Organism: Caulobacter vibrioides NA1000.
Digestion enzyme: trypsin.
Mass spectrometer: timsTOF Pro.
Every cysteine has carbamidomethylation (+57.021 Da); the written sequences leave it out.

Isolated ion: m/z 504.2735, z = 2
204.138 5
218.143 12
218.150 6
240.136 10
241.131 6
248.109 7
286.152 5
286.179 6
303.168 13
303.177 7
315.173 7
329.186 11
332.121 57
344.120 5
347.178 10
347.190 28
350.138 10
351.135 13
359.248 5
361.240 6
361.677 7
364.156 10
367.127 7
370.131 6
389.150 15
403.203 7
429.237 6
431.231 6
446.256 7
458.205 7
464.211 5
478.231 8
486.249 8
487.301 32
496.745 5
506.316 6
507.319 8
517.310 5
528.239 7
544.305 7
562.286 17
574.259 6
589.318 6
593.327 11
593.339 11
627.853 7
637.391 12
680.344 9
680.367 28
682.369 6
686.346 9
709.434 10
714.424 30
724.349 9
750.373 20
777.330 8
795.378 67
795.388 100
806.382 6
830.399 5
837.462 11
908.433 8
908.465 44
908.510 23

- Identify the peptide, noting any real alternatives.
  * VIDSFVEKA - firm

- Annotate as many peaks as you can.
  218.150	y2 +KA
347.190	y3 +E
446.256	y4 +V
593.327	y5 +F
680.367	y6 +S
795.388	y7 +D
908.465	y8 +I
562.286	b5
329.186	y3-H2O
429.237	y4-NH3

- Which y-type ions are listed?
  y2, y3, y4, y5, y6, y7 and y8.

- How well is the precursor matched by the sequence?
  We calculate m/z 504.2740, so the error is -1.1 ppm.